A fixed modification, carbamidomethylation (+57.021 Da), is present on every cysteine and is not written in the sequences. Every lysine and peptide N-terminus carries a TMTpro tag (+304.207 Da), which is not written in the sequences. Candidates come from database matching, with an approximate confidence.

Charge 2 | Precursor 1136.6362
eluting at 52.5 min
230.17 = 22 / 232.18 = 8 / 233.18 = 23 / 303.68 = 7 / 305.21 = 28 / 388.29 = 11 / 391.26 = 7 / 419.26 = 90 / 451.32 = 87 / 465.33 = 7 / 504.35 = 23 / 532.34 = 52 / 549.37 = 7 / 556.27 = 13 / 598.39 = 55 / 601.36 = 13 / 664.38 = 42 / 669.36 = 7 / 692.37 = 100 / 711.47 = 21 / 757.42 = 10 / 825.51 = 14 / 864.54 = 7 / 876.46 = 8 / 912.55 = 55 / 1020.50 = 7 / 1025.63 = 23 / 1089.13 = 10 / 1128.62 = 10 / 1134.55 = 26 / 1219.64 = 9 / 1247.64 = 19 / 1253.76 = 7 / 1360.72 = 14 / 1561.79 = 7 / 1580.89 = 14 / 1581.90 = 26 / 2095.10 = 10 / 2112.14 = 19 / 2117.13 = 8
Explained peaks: y1 +K at 451.32, y2 +F at 598.39, y3 +L at 711.47, y4 +N at 825.51, y5 +S at 912.55, y6 +I at 1025.63, y12 at 1580.89, b1 +N at 419.26, b2 +L at 532.34, b3 +C at 692.37, b5 +PS at 876.46, b7 +GS at 1020.50, b8 +N at 1134.55, b9 +I at 1247.64, b10 +I at 1360.72, b12 +SN at 1561.79, a1 at 391.26, a2 at 504.35, a3 at 664.38, a9 at 1219.64, internal PSGSNI at 556.27, intact tag at 305.21, y12 M+1 at 1581.90
ID: NLCPSGSNIISNLFK
Conf.: confident
Other candidates: none
Mods: only the fixed ones; Mass error: +1.6 ppm; Explained intensity: 80%; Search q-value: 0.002; Taxon: Homo sapiens; Termini: one end was not made by the enzyme

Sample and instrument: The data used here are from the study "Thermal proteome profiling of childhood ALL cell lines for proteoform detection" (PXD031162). Sample origin: Homo sapiens. The sample: material: cells; health: childhood B cell precursor acute lymphoblastic leukemia; extract: soluble protein after heat treatment; fraction: 56. Digestion protease: trypsin. The spectra come from Q Exactive HF, and fragmentation was by HCD.